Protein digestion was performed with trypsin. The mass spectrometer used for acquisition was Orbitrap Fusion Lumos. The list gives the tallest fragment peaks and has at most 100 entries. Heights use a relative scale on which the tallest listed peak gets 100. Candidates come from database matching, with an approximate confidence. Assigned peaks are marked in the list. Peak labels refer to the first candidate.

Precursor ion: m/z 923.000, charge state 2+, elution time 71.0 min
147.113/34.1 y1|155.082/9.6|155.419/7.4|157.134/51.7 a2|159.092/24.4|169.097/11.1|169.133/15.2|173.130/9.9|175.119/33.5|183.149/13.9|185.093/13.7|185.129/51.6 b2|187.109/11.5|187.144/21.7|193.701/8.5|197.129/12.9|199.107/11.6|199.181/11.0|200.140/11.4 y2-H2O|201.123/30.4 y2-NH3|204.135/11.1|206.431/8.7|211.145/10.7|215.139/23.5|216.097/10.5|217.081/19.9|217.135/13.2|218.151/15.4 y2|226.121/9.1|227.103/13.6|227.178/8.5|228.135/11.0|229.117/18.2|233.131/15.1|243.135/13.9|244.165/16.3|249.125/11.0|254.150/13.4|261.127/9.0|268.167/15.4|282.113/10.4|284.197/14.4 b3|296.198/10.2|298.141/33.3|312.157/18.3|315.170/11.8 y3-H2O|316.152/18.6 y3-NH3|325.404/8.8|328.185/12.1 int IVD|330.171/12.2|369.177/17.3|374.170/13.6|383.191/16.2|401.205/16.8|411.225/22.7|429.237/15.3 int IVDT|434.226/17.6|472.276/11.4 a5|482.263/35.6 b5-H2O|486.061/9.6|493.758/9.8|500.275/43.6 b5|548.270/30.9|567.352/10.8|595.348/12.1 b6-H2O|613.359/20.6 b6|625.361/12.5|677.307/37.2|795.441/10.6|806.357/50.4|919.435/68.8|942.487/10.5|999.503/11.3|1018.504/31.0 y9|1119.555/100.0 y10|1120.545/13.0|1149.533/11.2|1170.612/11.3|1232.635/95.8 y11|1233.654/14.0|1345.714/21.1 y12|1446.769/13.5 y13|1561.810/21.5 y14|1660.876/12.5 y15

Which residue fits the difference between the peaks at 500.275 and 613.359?
A gap of 113.084 fits leucine or isoleucine (L/I), residue mass 113.084.

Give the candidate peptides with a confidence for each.
1. AIVDTIITIIEENSDAK (99%)

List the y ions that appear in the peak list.
y1, y2, y9, y10, y11, y12, y13, y14 and y15.

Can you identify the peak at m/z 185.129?
You are looking at b2 at m/z 185.129, which corresponds to the first 2 residues (AI), charge 1+.